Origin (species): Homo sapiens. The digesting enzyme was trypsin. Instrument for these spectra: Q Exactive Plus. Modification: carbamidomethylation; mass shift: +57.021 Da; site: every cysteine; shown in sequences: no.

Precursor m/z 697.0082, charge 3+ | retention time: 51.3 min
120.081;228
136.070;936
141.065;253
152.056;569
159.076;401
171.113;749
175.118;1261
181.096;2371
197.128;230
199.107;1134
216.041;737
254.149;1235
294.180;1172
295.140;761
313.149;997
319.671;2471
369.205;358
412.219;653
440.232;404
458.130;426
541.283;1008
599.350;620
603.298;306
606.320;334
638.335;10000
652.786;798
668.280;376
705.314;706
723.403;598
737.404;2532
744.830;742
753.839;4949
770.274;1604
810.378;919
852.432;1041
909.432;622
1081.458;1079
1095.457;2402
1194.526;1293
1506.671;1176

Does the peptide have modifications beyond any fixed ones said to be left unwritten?
Yes, as follows: phosphorylation on Y11.

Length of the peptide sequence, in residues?
18 residues in total.

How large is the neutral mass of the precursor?
That works out to 2088.003 Da: (m/z − 1.00728) × 3.

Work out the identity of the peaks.
175.118 [y1 +R]; 440.232 [y3 +QH]; 541.283 [y4 +T]; 638.335 [y5 +P]; 319.671 [y5^2]; 737.404 [y6 +V]; 369.205 [y6^2]; 852.432 [y7 +D]; 1095.457 [y8 +Y[Phospho]]; 1194.526 [y9 +V]; 705.314 [y11^2 +SQ]; 1506.671 [y12 +P]; 753.839 [y12^2]; 810.378 [y13^2 +L]; 909.432 [y15^2 +PT]; 159.076 [b2 +AS]; 652.786 [y10-H2O^2]; 744.830 [y12-H2O^2]; 141.065 [b2-H2O]; 254.149 [b3-H2O]; 171.113 [int PT-CO]; 181.096 [int PT-H2O]; 197.128 [int VP]; 199.107 [int PT]; 295.140 [int PSQ-H2O]; 313.149 [int PSQ]; 412.219 [int PSQV]; 458.130 [int VY[Phospho]D]; 770.274 [int PSQVY[Phospho]D]; 216.041 [immonium Y(ph)]

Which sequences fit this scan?
ASLPTLPSQVY[Phospho]DVPTQHR, near certain

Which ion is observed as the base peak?
The ion y5 accounts for m/z 638.335: the last 5 residues (PTQHR), charge 1+.